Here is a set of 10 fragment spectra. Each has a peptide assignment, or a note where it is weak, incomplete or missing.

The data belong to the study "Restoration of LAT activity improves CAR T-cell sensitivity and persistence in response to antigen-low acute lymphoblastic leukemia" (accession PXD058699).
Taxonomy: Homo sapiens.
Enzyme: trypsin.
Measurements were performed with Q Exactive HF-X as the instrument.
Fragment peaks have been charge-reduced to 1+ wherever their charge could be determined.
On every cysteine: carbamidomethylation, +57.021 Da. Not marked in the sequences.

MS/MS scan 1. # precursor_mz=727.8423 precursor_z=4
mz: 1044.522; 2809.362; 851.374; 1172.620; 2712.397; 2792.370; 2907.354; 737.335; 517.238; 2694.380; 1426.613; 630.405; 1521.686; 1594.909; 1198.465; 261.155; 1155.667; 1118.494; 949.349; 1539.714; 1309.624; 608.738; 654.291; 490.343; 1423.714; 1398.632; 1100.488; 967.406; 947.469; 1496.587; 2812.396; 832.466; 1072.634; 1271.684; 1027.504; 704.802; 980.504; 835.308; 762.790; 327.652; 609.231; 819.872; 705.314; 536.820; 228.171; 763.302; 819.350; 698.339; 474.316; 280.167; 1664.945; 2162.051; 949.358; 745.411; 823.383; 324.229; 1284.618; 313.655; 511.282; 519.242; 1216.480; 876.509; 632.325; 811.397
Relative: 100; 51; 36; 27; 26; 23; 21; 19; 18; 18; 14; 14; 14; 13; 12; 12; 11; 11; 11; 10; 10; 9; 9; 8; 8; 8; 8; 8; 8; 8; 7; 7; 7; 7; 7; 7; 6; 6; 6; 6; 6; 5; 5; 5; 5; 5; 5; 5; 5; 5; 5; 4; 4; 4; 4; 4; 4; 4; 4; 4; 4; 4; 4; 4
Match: RTGSDHT(+79.97)NPTS(+79.97)PLLVKPSDLLEENK
Probability correct: 0.98
Modified residues: phosphorylation on T7 and phosphorylation on S11; Formula: C117H196N34O48P2; Monoisotopic mass: 2907.3416 Da; Source protein: RalBP1-associated Eps domain-containing protein 1 (REPS1, Q96D71); Location: 472-496
Assigned peaks: 261.155 -> y2+, 519.242 -> y4+, 632.325 -> y5+, 745.411 -> y6+, 947.469 -> y8+, 1044.522 -> y9+, 1172.620 -> y10+, 1271.684 -> y11+, 1594.909 -> y14+, 980.504 -> y17++, 517.238 -> b5+, 654.291 -> b6+, 327.652 -> b6++, 835.308 -> b7+, 949.349 -> b8+, 762.790 -> b13++, 819.350 -> b14++, 1027.504 -> y9-NH3+, 832.466 -> y15-H3PO4++, 737.335 -> b7-H3PO4+, 851.374 -> b8-H3PO4+, 1216.480 -> b11-H3PO4+, 608.738 -> b11-H3PO4++, 1426.613 -> b13-H3PO4+, 1539.714 -> b14-H3PO4+, 228.171 -> VK internal, 324.229 -> PLL internal

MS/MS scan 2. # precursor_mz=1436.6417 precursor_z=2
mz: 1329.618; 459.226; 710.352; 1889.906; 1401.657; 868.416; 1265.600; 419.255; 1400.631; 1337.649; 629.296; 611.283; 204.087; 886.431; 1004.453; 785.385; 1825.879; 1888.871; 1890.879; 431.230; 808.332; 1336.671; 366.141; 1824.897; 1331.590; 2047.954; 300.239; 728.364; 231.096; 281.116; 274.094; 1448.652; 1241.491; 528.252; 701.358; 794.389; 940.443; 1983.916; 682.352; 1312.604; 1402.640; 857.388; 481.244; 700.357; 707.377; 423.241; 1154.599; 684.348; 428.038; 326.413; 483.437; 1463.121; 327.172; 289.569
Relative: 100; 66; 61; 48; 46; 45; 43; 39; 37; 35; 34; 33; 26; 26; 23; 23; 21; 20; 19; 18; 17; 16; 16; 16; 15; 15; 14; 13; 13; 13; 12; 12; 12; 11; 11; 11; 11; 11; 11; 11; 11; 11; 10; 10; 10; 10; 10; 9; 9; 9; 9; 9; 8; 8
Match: (-17.03)-QLAYS(+79.97)TVGTPDYIAPEVFM(+15.99)QTGYNK
Probability correct: 0.70
Not ruled out: (-17.03)-QLAYST(+79.97)VGTPDYIAPEVFM(+15.99)QTGYNK (0.20)
Source protein: Serine/threonine-protein kinase 38-like (STK38L, Q9Y2H1); Location: 278-302
Assigned peaks for the leading candidate: 481.244 -> y4+, 710.352 -> y6+, 857.388 -> y7+, 1004.453 -> y8+, 1329.618 -> y11+, 1400.631 -> y12+, 1888.871 -> y16+, 459.226 -> b4+, 1312.604 -> y11-NH3+, 1824.897 -> y16-CH4SO+, 528.252 -> b5-H3PO4+, 629.296 -> b6-H3PO4+, 728.364 -> b7-H3PO4+, 808.332 -> b7-H2O+, 785.385 -> b8-H3PO4+, 886.431 -> b9-H3PO4+, 431.230 -> a4+

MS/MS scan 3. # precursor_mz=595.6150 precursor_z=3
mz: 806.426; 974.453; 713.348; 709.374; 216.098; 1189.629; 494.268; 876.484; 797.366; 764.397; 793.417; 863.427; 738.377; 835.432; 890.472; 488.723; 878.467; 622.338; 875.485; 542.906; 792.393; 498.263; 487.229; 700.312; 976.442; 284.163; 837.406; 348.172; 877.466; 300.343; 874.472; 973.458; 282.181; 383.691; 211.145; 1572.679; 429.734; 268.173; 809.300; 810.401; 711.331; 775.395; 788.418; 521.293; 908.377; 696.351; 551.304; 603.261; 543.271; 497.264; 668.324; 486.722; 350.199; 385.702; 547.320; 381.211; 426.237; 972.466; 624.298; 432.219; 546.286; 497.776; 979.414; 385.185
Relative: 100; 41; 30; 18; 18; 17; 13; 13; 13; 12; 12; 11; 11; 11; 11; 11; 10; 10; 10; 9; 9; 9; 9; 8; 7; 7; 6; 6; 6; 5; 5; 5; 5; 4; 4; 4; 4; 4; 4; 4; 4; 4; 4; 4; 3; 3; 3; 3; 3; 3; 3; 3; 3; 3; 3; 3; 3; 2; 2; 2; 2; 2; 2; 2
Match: KEVDATS(+79.97)PAPSTSSTVK
Probability correct: 0.45
Not ruled out: KEVDAT(+79.97)SPAPSTSSTVK (0.40)
Source protein: Gamma-interferon-inducible protein 16 (IFI16, Q16666); Location: 100-116
Assigned peaks for the leading candidate: 521.293 -> y5+, 622.338 -> y6+, 709.374 -> y7+, 806.426 -> y8+, 877.466 -> y9+, 908.377 -> b8+, 979.414 -> b9+, 788.418 -> y8-H2O+, 713.348 -> b7-H3PO4+, 810.401 -> b8-H3PO4+

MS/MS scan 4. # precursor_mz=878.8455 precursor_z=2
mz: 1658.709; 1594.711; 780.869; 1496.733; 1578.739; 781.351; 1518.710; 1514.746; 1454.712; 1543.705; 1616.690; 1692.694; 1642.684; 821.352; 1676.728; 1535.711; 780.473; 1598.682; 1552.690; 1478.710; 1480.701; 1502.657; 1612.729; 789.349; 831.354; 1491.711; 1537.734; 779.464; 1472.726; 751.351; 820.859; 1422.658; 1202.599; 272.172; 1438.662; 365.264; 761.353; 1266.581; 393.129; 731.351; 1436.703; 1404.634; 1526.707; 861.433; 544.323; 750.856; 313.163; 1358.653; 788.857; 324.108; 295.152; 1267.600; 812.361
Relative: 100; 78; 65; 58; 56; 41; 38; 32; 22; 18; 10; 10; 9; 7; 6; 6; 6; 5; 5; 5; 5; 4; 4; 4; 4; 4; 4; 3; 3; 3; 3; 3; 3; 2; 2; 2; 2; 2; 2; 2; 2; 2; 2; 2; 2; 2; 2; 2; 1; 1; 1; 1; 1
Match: S(+79.97)RS(+79.97)PMHYM(+15.99)YRPR
Probability correct: 0.50
Not ruled out: S(+79.97)RS(+79.97)PM(+15.99)HYMYRPR (0.35); none of these (0.15)
Source protein: Zinc finger protein 638 (ZNF638, Q14966); Location: 508-519
Assigned peaks for the leading candidate: 272.172 -> y2+, 1266.581 -> y9+, 324.108 -> b2+, 1491.711 -> y11-H3PO4+, 393.129 -> b3-H3PO4+

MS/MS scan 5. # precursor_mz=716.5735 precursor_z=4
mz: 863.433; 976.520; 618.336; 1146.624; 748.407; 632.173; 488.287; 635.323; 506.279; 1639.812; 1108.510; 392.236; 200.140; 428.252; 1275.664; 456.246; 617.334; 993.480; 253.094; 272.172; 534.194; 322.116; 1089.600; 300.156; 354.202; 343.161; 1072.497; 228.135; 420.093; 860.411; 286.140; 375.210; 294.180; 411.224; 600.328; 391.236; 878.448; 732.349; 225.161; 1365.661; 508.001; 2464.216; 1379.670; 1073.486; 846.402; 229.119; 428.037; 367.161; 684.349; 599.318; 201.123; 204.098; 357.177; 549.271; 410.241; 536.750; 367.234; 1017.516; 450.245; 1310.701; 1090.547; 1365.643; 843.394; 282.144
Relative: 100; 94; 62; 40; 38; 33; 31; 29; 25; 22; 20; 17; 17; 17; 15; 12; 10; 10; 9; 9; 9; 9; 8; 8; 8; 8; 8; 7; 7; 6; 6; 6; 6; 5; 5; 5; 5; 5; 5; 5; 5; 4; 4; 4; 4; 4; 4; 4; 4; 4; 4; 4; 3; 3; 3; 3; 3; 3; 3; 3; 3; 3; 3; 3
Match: SPTS(+79.97)PSHLTHFKPLT(+79.97)PDQDEPPFK
Probability correct: 0.60
Not ruled out: S(+79.97)PTSPSHLTHFKPLT(+79.97)PDQDEPPFK (0.10); SPTSPS(+79.97)HLTHFKPLT(+79.97)PDQDEPPFK (0.10); none of these (0.20)
Assigned peaks for the leading candidate: 294.180 -> y2+, 391.236 -> y3+, 488.287 -> y4+, 617.334 -> y5+, 732.349 -> y6+, 860.411 -> y7+, 1072.497 -> y9+, 536.750 -> y9++, 286.140 -> b3+, 599.318 -> y5-H2O+, 843.394 -> y7-NH3+, 1365.661 -> y12-H3PO4+

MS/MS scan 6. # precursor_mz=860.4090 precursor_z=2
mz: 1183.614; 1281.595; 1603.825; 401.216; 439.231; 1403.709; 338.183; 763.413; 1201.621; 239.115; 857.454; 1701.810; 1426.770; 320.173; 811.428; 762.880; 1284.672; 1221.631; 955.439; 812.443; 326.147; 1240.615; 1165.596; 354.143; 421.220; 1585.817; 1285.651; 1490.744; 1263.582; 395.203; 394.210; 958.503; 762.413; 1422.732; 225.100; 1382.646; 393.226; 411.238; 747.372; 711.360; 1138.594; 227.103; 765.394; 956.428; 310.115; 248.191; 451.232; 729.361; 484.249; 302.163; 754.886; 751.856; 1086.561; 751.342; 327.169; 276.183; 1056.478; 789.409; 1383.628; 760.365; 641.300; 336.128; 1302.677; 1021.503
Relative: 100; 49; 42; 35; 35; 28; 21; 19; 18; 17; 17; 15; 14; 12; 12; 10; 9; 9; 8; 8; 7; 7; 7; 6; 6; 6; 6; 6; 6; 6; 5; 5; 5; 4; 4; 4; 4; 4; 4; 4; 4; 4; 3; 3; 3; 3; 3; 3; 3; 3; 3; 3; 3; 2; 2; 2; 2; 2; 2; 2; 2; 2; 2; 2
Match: ISHTPQTPLYT(+79.97)PER
Probability correct: 0.99
Modified residues: phosphorylation on T11; Formula: C73H115N20O26P; Monoisotopic mass: 1718.8029 Da; Source protein: Treslin (TICRR, Q7Z2Z1); Location: 1124-1137
Assigned peaks: 401.216 -> y3+, 955.439 -> y7+, 1056.478 -> y8+, 1281.595 -> y10+, 641.300 -> y10++, 1382.646 -> y11+, 338.183 -> b3+, 439.231 -> b4+, 765.394 -> b7+, 1138.594 -> b10+, 484.249 -> y4-H3PO4+, 857.454 -> y7-H3PO4+, 1086.561 -> y9-H3PO4+, 1183.614 -> y10-H3PO4+, 1263.582 -> y10-H2O+, 1284.672 -> y11-H3PO4+, 711.360 -> y12-H3PO4++, 751.342 -> y12-H2O++, 754.886 -> y13-H3PO4++, 320.173 -> b3-H2O+, 421.220 -> b4-H2O+, 747.372 -> b7-H2O+, 958.503 -> b9-NH3+, 1221.631 -> b11-H3PO4+, 411.238 -> a4+, 811.428 -> parent-H3PO4++, 225.100 -> SH internal, 227.103 -> PE internal, 239.115 -> HT internal, 326.147 -> SHT internal, 327.169 -> TPQ internal

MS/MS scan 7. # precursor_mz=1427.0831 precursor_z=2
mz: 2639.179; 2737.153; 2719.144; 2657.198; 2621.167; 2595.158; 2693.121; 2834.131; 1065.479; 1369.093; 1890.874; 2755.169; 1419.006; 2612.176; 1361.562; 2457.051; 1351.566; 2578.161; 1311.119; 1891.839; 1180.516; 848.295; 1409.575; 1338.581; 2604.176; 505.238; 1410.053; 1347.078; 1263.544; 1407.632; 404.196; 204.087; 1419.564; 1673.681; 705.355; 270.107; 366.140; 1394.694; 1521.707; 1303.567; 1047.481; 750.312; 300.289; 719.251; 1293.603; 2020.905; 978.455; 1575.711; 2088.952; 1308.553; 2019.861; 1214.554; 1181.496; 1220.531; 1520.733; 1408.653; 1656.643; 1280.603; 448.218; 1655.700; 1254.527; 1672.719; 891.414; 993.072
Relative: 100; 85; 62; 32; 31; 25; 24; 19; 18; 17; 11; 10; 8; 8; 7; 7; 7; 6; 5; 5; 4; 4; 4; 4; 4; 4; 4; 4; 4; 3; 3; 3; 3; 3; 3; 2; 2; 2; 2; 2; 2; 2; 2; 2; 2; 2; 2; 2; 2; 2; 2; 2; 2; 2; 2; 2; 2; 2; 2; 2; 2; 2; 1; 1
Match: QTS(+79.97)NRS(+79.97)EPSGEINIDSSGETVGSGER
Probability correct: 0.75
Not ruled out: QT(+79.97)SNRS(+79.97)EPSGEINIDSSGETVGSGER (0.05); none of these (0.20)
Assigned peaks for the leading candidate: 448.218 -> y4+, 505.238 -> y5+, 705.355 -> y7+, 891.414 -> y9+, 978.455 -> y10+, 1065.479 -> y11+, 1180.516 -> y12+, 1293.603 -> y13+, 1407.632 -> y14+, 1520.733 -> y15+, 1890.874 -> y19+, 2457.051 -> y23+, 1673.681 -> b14+, 1047.481 -> y11-H2O+, 2088.952 -> y21-H3PO4+, 1220.531 -> y23-NH3++, 1263.544 -> y24-H3PO4++, 1575.711 -> b14-H3PO4+, 1656.643 -> b14-NH3+

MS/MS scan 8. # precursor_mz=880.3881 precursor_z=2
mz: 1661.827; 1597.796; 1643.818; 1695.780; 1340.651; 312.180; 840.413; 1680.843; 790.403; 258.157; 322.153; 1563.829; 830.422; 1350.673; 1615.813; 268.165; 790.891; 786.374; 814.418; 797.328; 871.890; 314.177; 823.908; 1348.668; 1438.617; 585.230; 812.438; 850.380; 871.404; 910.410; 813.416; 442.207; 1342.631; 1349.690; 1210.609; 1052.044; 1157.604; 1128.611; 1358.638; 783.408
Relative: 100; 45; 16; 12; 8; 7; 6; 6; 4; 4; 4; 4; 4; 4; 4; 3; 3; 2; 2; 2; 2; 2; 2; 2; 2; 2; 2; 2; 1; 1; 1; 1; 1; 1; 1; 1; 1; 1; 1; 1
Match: RSES(+79.97)SGILPNTTDM(+15.99)R
Probability correct: 0.45
Not ruled out: RS(+79.97)ESSGILPNTTDM(+15.99)R (0.25); RSESS(+79.97)GILPNTTDM(+15.99)R (0.20)
Source protein: A-kinase anchor protein 1, mitochondrial (AKAP1, Q92667); Location: 104-118
Assigned peaks for the leading candidate: 322.153 -> y2+, 850.380 -> y7+, 797.328 -> b7+, 910.410 -> b8+, 1438.617 -> b13+, 258.157 -> y2-CH4SO+, 786.374 -> y7-CH4SO+, 442.207 -> b4-H3PO4+, 812.438 -> b8-H3PO4+, 1340.651 -> b13-H3PO4+, 871.404 -> parent-H2O++, 871.890 -> parent-NH3++

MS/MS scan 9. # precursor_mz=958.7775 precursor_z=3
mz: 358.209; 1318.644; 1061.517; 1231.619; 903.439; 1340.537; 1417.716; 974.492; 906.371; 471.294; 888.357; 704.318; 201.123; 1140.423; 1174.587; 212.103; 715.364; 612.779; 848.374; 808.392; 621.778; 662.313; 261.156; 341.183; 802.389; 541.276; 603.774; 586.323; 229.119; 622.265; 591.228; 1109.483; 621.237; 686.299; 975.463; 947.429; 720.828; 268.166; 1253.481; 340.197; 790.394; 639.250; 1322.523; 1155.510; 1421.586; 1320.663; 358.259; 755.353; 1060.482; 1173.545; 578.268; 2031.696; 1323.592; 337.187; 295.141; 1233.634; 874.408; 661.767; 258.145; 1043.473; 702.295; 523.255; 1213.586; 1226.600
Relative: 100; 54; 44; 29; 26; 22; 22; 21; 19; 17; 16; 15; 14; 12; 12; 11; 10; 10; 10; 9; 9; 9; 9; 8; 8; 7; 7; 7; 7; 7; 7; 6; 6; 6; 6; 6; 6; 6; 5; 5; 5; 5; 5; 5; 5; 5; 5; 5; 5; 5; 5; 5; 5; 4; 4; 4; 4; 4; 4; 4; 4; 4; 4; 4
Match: EVS(+79.97)SRPST(+79.97)PGLSVVSGISATSEDIPNK
Probability correct: 0.45
Not ruled out: EVSS(+79.97)RPST(+79.97)PGLSVVSGISATSEDIPNK (0.20); EVS(+79.97)SRPS(+79.97)TPGLSVVSGISATSEDIPNK (0.20); EVSS(+79.97)RPS(+79.97)TPGLSVVSGISATSEDIPNK (0.10)
Source protein: GTPase-activating protein and VPS9 domain-containing protein 1 (GAPVD1, Q14C86); Location: 755-781
Assigned peaks for the leading candidate: 261.156 -> y2+, 358.209 -> y3+, 471.294 -> y4+, 586.323 -> y5+, 715.364 -> y6+, 802.389 -> y7+, 903.439 -> y8+, 974.492 -> y9+, 1061.517 -> y10+, 1174.587 -> y11+, 1231.619 -> y12+, 1318.644 -> y13+, 1417.716 -> y14+, 1323.592 -> y25++, 229.119 -> b2+, 639.250 -> b5+, 340.197 -> y3-H2O+, 341.183 -> y3-NH3+, 1213.586 -> y12-H2O+, 541.276 -> b5-H3PO4+, 621.237 -> b5-H2O+, 906.371 -> b8-H3PO4+, 1140.423 -> b10-H2O+, 1173.545 -> b11-H3PO4+, 1253.481 -> b11-H2O+, 1340.537 -> b12-H2O+, 201.123 -> a2+, 212.103 -> PN internal, 258.145 -> GLS internal, 268.166 -> PGL internal

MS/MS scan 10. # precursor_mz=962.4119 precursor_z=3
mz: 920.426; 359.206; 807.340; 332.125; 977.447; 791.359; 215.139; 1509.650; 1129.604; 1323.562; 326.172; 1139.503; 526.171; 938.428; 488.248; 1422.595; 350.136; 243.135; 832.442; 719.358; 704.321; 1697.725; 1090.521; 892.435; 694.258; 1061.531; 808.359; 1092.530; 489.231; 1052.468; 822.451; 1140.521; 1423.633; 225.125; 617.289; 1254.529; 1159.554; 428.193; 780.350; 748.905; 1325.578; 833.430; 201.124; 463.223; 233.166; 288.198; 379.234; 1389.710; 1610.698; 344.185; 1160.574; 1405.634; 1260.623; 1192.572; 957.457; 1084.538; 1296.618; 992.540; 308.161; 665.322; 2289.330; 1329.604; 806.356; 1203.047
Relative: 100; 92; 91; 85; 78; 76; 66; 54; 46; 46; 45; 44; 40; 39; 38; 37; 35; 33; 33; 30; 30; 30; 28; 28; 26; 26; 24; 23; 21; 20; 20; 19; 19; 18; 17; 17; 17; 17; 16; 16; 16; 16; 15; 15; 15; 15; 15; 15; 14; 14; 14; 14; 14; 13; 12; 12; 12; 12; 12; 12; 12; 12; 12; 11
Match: RS(+79.97)SDPALIGLSTSVS(+79.97)DSNFSSEEPSR
Probability correct: 0.50
Not ruled out: RSS(+79.97)DPALIGLSTSVS(+79.97)DSNFSSEEPSR (0.45)
Source protein: Partitioning defective 3 homolog (PARD3, Q8TEW0); Location: 142-167
Assigned peaks for the leading candidate: 359.206 -> y3+, 488.248 -> y4+, 617.289 -> y5+, 704.321 -> y6+, 791.359 -> y7+, 938.428 -> y8+, 1052.468 -> y9+, 1139.503 -> y10+, 1254.529 -> y11+, 526.171 -> b4+, 694.258 -> b6+, 807.340 -> b7+, 920.426 -> b8+, 977.447 -> b9+, 489.231 -> b9++, 1090.521 -> b10+, 1323.562 -> y12-H3PO4+, 1422.595 -> y13-H3PO4+, 1509.650 -> y14-H3PO4+, 1610.698 -> y15-H3PO4+, 1697.725 -> y16-H3PO4+, 428.193 -> b4-H3PO4+, 822.451 -> b8-H3PO4+, 992.540 -> b10-H3PO4+, 1159.554 -> b11-H2O+, 1260.623 -> b12-H2O+, 892.435 -> a8+, 201.124 -> LS internal